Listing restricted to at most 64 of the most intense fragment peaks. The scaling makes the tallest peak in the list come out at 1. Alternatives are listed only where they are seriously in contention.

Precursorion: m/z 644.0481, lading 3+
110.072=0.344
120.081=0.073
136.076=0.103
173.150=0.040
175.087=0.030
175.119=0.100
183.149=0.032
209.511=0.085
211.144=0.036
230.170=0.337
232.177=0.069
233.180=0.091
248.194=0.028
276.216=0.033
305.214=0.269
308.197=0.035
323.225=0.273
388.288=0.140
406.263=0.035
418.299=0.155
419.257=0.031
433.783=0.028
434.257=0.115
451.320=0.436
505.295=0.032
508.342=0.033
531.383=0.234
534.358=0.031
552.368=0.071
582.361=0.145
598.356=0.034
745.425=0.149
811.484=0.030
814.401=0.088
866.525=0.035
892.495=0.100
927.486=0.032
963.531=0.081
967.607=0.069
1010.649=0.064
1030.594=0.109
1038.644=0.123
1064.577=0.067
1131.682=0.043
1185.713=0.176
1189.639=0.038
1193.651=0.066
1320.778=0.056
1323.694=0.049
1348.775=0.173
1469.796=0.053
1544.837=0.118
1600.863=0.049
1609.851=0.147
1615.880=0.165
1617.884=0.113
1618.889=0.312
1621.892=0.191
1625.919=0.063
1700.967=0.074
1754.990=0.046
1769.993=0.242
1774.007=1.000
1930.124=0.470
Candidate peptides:
  (tmtpro)-EK(tmtpro)TAFYMK(tmtpro), probability 99%
Modifications: a TMTpro tag on the N-terminus, a TMTpro tag on K2 and a TMTpro tag on K8
Elemental formula: C71[13C]21H147N13[15N]6O22S
Calculated monoisotopic mass: 1929.1215 Da
Matched intensity: 34%
Cleavages seen: 7 of 7
Protein: Cytochrome b-c1 complex subunit 1, mitochondrial (LOC103055348, A0A9F2MWI5)
Protein's organism: Python bivittatus
Fragment assignments: {"451.320": "y1", "582.361": "y2", "745.425": "y3", "892.495": "y4", "963.531": "y5", "1064.577": "y6", "434.257": "b1", "433.783": "b2^2", "967.607": "b3", "1038.644": "b4", "1185.713": "b5", "1348.775": "b6", "406.263": "a1", "1010.649": "a4", "1320.778": "a6", "1930.124": "precursor", "120.081": "immonium F", "136.076": "immonium Y", "305.214": "tag ion"}

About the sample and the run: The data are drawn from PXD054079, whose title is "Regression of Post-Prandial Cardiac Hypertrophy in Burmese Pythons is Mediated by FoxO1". In terms of species, the sample is from Python bivittatus. The sample: material: heart ventricle tissue; mixed: pooled feeding timepoints (TMT multiplex). Peptides were generated by digestion with trypsin. MS/MS acquired on Q Exactive HF-X. Multiply charged fragments may be listed at their singly charged m/z, since the data were charge-deconvoluted.